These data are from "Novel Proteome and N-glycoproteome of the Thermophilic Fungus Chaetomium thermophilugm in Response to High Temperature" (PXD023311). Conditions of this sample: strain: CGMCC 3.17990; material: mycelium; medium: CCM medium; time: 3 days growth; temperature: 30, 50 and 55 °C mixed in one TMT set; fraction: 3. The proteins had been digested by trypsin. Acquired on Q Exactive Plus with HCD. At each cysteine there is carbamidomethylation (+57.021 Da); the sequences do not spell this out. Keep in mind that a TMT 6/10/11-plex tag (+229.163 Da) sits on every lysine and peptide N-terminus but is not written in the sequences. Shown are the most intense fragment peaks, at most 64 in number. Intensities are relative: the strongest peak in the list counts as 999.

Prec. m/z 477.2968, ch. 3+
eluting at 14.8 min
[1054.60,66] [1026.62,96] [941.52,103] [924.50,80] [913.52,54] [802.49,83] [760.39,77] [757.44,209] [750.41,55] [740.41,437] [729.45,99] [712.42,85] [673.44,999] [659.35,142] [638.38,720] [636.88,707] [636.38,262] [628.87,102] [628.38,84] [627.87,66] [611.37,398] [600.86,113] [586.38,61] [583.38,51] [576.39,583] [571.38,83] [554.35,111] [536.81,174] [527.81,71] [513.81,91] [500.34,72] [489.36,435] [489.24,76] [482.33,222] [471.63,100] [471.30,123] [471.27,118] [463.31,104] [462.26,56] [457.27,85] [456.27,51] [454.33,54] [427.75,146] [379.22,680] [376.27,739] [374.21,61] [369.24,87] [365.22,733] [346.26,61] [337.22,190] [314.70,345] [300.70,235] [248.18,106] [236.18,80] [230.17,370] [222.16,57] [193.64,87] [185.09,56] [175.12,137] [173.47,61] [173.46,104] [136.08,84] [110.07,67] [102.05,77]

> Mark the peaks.
102.05: imm E, 185.09: int PS, 193.64: b1 2+, 230.17: tag ion, 314.70: b3 2+, 337.22: y4 2+, 376.27: y1, 379.22: b4 2+, 427.75: b5 2+, 457.27: y6-H2O 2+, 462.26: b6-H2O 2+, 471.27: b6 2+, 482.33: b2-NH3, 489.36: y2, 527.81: b7 2+, 576.39: y3, 611.37: b3-NH3, 673.44: y4, 729.45: a4, 740.41: b4-NH3, 757.44: b4, 913.52: y6-H2O, 924.50: b6-NH3, 941.52: b6, 1026.62: a7, 1054.60: b7

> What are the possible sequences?
RLEEPSLK (0.99)